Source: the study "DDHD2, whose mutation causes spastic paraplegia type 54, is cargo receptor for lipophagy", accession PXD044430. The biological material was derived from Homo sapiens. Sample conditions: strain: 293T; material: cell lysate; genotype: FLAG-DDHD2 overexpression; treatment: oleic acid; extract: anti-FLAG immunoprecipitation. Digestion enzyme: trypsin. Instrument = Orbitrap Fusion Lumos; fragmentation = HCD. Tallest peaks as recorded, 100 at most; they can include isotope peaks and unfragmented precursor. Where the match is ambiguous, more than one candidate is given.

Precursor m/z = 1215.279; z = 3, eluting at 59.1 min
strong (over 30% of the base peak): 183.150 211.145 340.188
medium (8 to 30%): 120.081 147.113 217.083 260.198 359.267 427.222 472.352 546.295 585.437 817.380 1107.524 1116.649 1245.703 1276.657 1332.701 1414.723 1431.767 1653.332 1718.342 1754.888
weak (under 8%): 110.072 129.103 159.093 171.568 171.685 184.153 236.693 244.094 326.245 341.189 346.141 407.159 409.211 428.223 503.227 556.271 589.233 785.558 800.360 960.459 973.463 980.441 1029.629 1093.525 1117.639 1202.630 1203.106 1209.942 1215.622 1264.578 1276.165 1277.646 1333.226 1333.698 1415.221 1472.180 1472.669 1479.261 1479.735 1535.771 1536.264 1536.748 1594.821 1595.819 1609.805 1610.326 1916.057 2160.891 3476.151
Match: PIESFNEYLFALQSHLC[Carbamidomethyl]YWESEDTVLLVLK [99%]
Modified residues: carbamidomethylation on C17 | Elemental formula: C170H251N37O50S | Share of listed intensity explained: 72% | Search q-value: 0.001 | Taxon: Homo sapiens | Observed mass: 3642.815 Da | Stretches of unproven order: P1-I2, N6-E7, A11-L16, E22-D23, T24-V25
Fragment annotation:
immonium H	110.072
immonium F	120.081
y1-H2O	129.103
y1	147.113
immonium W	159.093
a2	183.150
a2 13C	184.153
b2	211.145
int(ES)	217.083
int(NE)	244.094
y2	260.198
int(VLL)	326.245
b3	340.188
b3 13C	341.189
y3	359.267
int(NEY)	407.159
b4-H2O	409.211
b4	427.222
b4 13C	428.223
y4	472.352
b5-H2O	556.271
y5	585.437
y7	785.558
b7-NH3	800.360
b7	817.380
b8	980.441
y9	1029.629
b9	1093.525
y10	1116.649
y20++	1202.630
y11	1245.703
b20++	1264.578
y21++	1276.165
y21++ 13C	1276.657
y22++	1332.701
y12	1431.767
y25++	1535.771
y25++ 13C	1536.264
y13	1594.821
y13 13C	1595.819
y14	1754.888